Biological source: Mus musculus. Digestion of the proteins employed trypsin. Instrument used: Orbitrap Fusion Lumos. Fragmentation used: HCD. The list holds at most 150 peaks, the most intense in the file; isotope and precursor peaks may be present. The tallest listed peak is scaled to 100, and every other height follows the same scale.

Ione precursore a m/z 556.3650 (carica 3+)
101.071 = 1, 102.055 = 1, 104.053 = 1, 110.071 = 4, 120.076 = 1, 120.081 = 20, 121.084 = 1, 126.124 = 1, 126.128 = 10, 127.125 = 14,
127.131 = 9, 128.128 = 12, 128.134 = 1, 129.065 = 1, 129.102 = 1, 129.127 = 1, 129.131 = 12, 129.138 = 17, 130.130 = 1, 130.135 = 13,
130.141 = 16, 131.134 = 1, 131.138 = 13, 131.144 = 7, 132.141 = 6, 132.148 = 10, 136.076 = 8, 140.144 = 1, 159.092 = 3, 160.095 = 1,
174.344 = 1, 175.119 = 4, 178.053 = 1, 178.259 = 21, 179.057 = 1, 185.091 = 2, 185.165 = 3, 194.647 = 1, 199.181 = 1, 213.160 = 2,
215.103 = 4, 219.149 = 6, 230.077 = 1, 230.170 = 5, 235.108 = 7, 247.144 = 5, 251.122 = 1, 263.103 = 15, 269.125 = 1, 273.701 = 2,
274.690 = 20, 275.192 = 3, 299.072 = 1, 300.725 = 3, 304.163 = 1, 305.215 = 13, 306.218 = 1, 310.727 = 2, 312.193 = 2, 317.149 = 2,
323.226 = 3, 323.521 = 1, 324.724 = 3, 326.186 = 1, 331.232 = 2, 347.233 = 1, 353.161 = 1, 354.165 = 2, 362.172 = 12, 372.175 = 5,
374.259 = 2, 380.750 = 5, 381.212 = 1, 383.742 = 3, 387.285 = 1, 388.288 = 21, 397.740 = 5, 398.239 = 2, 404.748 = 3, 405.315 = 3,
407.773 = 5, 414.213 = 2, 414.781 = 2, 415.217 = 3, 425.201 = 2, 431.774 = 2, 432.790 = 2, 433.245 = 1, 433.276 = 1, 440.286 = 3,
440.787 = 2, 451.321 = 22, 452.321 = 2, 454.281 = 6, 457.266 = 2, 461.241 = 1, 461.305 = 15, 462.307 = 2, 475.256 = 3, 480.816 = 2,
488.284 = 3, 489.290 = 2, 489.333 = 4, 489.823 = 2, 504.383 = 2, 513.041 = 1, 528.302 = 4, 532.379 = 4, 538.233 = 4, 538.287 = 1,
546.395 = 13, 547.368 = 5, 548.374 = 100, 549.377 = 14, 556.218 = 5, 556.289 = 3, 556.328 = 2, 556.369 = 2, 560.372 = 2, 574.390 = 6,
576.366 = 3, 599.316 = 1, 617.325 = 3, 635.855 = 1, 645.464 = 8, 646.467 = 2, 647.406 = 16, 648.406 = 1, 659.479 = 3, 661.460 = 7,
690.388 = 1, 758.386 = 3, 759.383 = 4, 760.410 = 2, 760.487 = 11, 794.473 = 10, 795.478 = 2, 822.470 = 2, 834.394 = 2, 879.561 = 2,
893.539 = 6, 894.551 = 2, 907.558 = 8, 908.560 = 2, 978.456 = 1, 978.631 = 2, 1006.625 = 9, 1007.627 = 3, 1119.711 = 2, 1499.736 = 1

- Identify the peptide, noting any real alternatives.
  IK[TMTpro]VDFVIPK[TMTpro]
How sure: secure, 99%

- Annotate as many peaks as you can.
  y2 (548.374), y1 (451.321), y2²⁺ (274.690), immonium F (120.081), tag reporter (129.138), tag reporter (130.141), int K[TMTpro]VD (647.406), int DF (263.103), tag reporter (127.125), y2 M+1 (549.377), tag reporter (130.135), tag reporter (131.138), b2 (546.395), intact tag (305.215), tag reporter (128.128), int VDF (362.172), tag reporter (129.131), b4 (760.487), tag reporter (126.128), int K[TMTpro]VDF (794.473), tag reporter (132.148), b6 (1006.625), tag reporter (127.131), b5 (907.558), b3 (645.464), int DF-CO (235.108), y3 (661.460), tag reporter (131.144), int FV-CO (219.149), tag reporter (132.141), b5²⁺ (454.281), b4²⁺ (380.750), int FV (247.144), int VD (215.103), int K[TMTpro]V (532.379), int DFVI (475.256), b6 M+1 (1007.627), y2²⁺ M+1 (275.192), int VI-CO (185.165), a6 (978.631), int K[TMTpro]VDF M+1 (795.478), b5 M+1 (908.560), a5 (879.561), y1 M+1 (452.321), int VI (213.160), int K[TMTpro]V-CO (504.383), b3 M+1 (646.467), y3²⁺ (331.232), b7 (1119.711), b2²⁺ (273.701), tag reporter (128.134), int VDFV (461.241), int K[TMTpro]VD M+1 (648.406), intact tag M+1 (306.218), tag reporter (130.130), tag reporter (131.134), immonium F M+1 (121.084), tag reporter (129.127), tag reporter (126.124)

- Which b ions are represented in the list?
  b2, b3, b4, b5, b6 and b7.